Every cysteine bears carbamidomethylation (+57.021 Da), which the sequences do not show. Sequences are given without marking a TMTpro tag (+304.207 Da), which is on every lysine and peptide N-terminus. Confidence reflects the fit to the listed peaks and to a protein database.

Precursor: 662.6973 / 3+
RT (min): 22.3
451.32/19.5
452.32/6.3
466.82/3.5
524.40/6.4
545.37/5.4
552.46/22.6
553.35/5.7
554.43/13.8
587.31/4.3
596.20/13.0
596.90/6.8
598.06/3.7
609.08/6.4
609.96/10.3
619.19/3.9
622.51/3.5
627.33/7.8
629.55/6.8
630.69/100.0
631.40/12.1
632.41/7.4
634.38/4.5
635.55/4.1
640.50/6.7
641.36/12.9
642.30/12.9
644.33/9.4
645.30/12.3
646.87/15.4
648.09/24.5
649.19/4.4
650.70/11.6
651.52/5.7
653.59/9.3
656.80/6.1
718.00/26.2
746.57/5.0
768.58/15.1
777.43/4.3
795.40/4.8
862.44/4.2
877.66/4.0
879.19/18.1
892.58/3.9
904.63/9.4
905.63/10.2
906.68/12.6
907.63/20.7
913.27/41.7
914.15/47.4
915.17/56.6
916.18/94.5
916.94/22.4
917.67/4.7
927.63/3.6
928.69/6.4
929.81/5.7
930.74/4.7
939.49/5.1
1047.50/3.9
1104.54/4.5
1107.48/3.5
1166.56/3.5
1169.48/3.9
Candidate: RTESTPAGSENTK
Match probability: 99%
Chemical formula: C70[13C]14H142N20[15N]4O30
Calculated mass: 1985.0675 Da
Error: +1.3 ppm
Matched intensity: 17%
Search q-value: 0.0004
Protein: P2Y purinoceptor 2 (P2RY2, P41231)
Organism: Homo sapiens
Precursor neutral mass: 1985.070 Da
Residues whose order the peaks leave open: R1-T5, P6-A7, E10-N11
Peak assignments:
| m/z | ion |
|---|---|
| 451.32 | y(1)+ |
| 552.46 | y(2)+ |
| 795.40 | y(4)+ |
| 939.49 | y(6)+ |
| 1107.48 | y(8)+ |
| 554.43 | y(8)++ |
| 1047.50 | b(7)+ |
| 524.40 | b(7)++ |
| 1104.54 | b(8)+ |
| 718.00 | b(11)++ |
| 768.58 | b(12)++ |
| 777.43 | y(4)-H2O+ |
| 862.44 | b(5)-NH3+ |
| 452.32 | y(1)+ isotope |
| 553.35 | y(2)+ isotope |

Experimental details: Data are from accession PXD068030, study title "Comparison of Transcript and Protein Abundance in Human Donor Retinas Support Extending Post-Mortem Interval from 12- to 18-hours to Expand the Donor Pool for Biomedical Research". Taxonomy: Homo sapiens. Digestion: trypsin. Spectra from Orbitrap Eclipse, fragmentation method CID. Fragments were measured at unit resolution, so match them within 0.5 m/z.